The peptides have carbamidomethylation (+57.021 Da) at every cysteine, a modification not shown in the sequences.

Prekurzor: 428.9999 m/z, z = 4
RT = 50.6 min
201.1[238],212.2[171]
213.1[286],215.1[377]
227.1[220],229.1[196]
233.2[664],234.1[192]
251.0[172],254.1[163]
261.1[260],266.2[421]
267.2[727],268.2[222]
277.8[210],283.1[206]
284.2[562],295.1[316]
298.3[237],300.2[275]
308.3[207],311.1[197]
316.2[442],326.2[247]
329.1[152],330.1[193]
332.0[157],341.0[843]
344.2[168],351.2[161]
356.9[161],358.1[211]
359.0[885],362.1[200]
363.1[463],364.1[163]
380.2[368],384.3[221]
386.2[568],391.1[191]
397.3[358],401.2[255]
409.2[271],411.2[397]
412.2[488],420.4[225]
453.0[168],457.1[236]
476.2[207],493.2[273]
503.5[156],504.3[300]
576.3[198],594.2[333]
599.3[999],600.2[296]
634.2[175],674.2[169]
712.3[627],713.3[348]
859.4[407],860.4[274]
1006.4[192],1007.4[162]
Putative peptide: GKPPLTIFFISDIHK - 50% / GKPPLTLFFISDIHK - 50%
Annotation (top candidate):
y2-H2O or b3-NH3	266.2
b3	283.1
y2	284.2
y5++	300.2
y6++	356.9
b4-NH3	363.1
b4-NH3 13C	364.1
b4	380.2
y3	397.3
b5-NH3	476.2
b5	493.2
b6-H2O	576.3
b6	594.2
y5	599.3
y5 13C	600.2
y6	712.3
y6 13C	713.3
y7	859.4
y7 13C	860.4
y8	1006.4

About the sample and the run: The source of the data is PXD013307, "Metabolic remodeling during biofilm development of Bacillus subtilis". Species: Bacillus subtilis subsp. subtilis NCIB 3610 = ATCC 6051 = DSM 10. Recorded for this sample: strain: NCIB 3610; material: pellicle biofilm cells; time: 28 h. Digest: trypsin. Fragmentation = HCD. Expect fragment mass errors of up to 0.5 m/z.